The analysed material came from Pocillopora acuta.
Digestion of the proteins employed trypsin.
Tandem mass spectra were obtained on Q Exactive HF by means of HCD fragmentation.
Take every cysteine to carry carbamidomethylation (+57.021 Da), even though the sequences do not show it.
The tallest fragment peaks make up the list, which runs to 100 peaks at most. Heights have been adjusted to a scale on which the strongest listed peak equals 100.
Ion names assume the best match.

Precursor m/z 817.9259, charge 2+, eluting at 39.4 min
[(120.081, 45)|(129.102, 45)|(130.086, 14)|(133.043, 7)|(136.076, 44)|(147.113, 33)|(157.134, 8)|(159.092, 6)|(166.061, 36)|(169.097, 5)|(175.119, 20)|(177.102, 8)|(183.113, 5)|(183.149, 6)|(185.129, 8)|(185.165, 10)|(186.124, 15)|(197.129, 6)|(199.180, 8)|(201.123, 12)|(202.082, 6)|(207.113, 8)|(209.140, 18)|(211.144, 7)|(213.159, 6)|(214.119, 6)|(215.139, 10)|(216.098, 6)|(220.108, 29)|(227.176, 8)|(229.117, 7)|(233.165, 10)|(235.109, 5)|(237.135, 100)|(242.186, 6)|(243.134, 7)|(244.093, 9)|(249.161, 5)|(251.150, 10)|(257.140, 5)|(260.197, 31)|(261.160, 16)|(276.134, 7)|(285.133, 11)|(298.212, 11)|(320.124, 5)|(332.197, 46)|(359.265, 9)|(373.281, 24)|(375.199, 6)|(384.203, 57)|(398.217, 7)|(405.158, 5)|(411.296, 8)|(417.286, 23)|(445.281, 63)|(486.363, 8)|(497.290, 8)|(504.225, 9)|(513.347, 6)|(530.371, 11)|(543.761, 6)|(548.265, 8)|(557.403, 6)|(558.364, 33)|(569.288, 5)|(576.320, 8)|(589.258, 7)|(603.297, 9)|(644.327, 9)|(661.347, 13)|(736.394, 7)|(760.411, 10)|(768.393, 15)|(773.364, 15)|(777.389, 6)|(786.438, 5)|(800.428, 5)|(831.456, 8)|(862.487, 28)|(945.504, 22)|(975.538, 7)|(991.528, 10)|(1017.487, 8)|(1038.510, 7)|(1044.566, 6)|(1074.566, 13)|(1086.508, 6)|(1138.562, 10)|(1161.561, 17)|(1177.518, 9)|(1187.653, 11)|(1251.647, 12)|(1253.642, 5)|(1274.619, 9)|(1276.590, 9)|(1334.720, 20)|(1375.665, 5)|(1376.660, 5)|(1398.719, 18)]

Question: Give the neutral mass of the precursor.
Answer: Neutral mass: 1633.837 Da; formula: (m/z − 1.00728) × 2.

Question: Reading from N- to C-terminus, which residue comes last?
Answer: K = lysine.

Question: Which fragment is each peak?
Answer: 120.081 imm F | 129.102 y1-H2O | 130.086 y1-NH3 | 133.043 imm C(cam) | 147.113 y1 | 209.140 a2 | 237.135 b2 | 242.186 y2-H2O | 260.197 y2 | 359.265 y3 | 384.203 b3 | 398.217 int. HFL | 405.158 int. PFC | 497.290 b4 | 504.225 int. PFCV | 589.258 b9++ | 603.297 int. PFCVV | 644.327 b5 | 736.394 y12-CH4SO++ | 768.393 y12++ | 773.364 b6 | 862.487 y7 | 991.528 y8 | 1017.487 b8 | 1074.566 y9-CH4SO | 1138.562 y9 | 1177.518 b9 | 1187.653 y10-CH4SO | 1251.647 y10 | 1276.590 b10 | 1334.720 y11-CH4SO | 1375.665 b11 | 1376.660 b11 13C | 1398.719 y11

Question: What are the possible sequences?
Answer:
1) VHFLM(ox)EPFCVVLK, probability 99%

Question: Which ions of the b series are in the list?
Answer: b2, b3, b4, b5, b6, b8, b9, b10 and b11.

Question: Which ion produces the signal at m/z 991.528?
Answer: m/z 991.528 is identified as y8, representing the last 8 residues (EPFCVVLK), charge 1+.

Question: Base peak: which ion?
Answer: The peak at m/z 237.135 comes from b2, that is, the first 2 residues (VH), charge 1+.

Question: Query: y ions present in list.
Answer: y1, y2, y3, y7, y8, y9, y10, y11 and y12.